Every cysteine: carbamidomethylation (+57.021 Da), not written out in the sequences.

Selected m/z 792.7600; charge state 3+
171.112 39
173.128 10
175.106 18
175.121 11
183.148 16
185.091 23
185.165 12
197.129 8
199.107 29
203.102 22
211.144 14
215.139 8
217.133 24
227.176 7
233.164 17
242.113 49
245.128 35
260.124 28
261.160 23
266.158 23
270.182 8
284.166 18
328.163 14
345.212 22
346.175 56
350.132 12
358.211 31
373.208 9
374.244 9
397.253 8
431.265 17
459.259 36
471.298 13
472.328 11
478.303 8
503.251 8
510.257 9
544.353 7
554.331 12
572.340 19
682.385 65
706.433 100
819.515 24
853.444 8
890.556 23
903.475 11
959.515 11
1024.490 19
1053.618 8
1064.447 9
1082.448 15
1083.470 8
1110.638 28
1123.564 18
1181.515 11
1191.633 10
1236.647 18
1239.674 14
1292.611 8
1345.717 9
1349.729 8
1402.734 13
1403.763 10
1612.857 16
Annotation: {"y1+": 175.12, "y4+": 472.33, "y6+": 706.43, "y7+": 819.52, "y8+": 890.56, "y9+": 1053.62, "y10+": 1110.64, "y11+": 1239.67, "y12+": 1402.73, "y14+": 1612.86, "y6-NH3++": 345.21, "internal-YEG": 350.13, "internal-PIYE": 503.25}
Match: [+42.0106]-DGVTHIVPIYEGYALPHAILR
Estimated confidence: 98%
PTMs: acetylation on the N-terminus
Cleavages seen: 10 of 20
Organism: Homo sapiens

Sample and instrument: The sample originates from Homo sapiens. Recorded for this sample: material: eutopic endometrial stromal cells; method: SILAC spike-in standard, Q Exactive LC-MS/MS. The fragmentation method was HCD.